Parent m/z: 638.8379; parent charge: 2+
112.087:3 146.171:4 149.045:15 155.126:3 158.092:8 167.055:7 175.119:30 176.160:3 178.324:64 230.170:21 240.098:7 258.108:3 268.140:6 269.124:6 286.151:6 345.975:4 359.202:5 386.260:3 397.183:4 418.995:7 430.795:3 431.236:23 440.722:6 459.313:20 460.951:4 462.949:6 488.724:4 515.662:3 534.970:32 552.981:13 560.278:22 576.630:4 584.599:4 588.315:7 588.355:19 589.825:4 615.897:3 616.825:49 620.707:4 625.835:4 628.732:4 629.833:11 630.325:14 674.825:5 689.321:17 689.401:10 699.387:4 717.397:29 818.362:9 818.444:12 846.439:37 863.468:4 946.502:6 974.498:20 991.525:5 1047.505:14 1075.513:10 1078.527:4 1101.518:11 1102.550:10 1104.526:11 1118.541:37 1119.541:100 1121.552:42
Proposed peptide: TK[+229.1629]EEEQQR - almost certain
Elemental formula: C49[13C]4H90N15[15N]O20
Calculated monoisotopic mass: 1275.6622 Da
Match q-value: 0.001
Fragment assignments:
112.087 3 imm R-NH3
146.171 4 ?
149.045 15 ?
155.126 3 ?
158.092 8 y1-NH3
167.055 7 ?
175.119 30 y1
176.160 3 ?
178.324 64 ?
230.170 21 cleaved tag
240.098 7 ?
258.108 3 ?
268.140 6 ?
269.124 6 ?
286.151 6 y2-NH3
345.975 4 ?
359.202 5 b4 2+
386.260 3 ?
397.183 4 ?
418.995 7 ?
430.795 3 ?
431.236 23 y3
440.722 6 ?
459.313 20 b2
460.951 4 ?
462.949 6 ?
488.724 4 ?
515.662 3 ?
534.970 32 ?
552.981 13 ?
560.278 22 y4
576.630 4 ?
584.599 4 ?
588.315 7 y7 2+
588.355 19 b3
589.825 4 ?
615.897 3 ?
616.825 49 ?
620.707 4 ?
625.835 4 ?
628.732 4 ?
629.833 11 precursor-H2O 2+
630.325 14 precursor-NH3 2+
674.825 5 ?
689.321 17 y5
689.401 10 a4
699.387 4 b4-H2O
717.397 29 b4
818.362 9 y6
818.444 12 a5
846.439 37 b5
863.468 4 ?
946.502 6 a6
974.498 20 b6
991.525 5 ?
1047.505 14 ?
1075.513 10 ?
1078.527 4 ?
1101.518 11 ?
1102.550 10 b7
1104.526 11 ?
1118.541 37 ?
1119.541 100 ?
1121.552 42 ?

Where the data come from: Taxonomy: Mus musculus. Experimental condition: strain: C57BL/6J; material: quadriceps muscle; extract: TiO2 phosphopeptide enrichment (acetyl-lysine flow-through); sex: male; mixed groups: young, aged, aged + Corylin, pooled reference. Digestion was done with trypsin. Mass spectrometer: Orbitrap Fusion Lumos.